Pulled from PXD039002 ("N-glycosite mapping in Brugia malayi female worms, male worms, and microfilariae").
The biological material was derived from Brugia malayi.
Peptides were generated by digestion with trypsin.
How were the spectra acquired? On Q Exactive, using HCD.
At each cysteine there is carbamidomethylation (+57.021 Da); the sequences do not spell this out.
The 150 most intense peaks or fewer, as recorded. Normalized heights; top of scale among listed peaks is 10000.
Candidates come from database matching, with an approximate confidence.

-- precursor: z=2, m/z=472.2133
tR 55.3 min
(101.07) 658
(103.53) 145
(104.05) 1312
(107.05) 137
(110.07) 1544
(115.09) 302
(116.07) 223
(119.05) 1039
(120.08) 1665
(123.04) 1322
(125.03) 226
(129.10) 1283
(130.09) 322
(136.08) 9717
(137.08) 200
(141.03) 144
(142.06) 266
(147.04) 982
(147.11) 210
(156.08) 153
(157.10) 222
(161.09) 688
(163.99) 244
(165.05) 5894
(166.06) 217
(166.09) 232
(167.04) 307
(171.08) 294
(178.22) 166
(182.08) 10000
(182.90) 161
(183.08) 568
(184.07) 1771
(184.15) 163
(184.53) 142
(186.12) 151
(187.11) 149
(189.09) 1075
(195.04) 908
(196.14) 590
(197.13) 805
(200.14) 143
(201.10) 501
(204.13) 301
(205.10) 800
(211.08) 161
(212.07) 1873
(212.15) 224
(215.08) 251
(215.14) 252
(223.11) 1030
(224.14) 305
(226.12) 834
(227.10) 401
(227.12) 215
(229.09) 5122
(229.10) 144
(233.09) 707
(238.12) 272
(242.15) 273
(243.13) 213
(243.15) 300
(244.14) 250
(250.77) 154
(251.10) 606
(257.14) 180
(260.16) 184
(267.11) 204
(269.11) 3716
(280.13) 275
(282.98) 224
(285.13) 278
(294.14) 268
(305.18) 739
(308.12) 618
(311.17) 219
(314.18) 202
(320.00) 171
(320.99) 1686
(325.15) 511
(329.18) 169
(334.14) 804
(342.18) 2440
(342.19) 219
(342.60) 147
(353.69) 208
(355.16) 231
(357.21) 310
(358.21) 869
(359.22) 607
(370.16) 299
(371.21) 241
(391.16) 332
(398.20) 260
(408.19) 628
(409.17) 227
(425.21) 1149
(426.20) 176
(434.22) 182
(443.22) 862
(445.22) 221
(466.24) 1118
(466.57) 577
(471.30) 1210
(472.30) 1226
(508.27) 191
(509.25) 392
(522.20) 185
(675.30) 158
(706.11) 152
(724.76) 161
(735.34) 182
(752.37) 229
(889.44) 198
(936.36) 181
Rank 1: NNITMTSY
Conf.: confident
Modified residues: none; Explained intensity: 52%; Cleavages seen: 6 of 7; Neutral mass: 942.412 Da; Cleavage: one end was not made by the enzyme; Order not shown by the fragments: none
Labelled peaks: {"104.05": "imm M", "136.08": "imm Y", "137.08": "imm Y iso1", "161.09": "int. TS-CO", "171.08": "int. TS-H2O", "182.08": "y1", "183.08": "y1 iso1", "189.09": "int. TS", "197.13": "int. IT-H2O", "201.10": "a2", "205.10": "int. TM-CO", "211.08": "b2-H2O", "212.07": "b2-NH3", "215.08": "int. TM-H2O", "215.14": "int. IT", "229.09": "b2", "233.09": "int. TM", "251.10": "y2-H2O", "269.11": "y2", "311.17": "int. NIT-H2O", "314.18": "a3", "325.15": "b3-NH3", "329.18": "int. NIT", "334.14": "int. TMT", "342.18": "b3", "370.16": "y3", "425.21": "b4-H2O", "426.20": "b4-NH3", "443.22": "b4", "675.30": "b6"}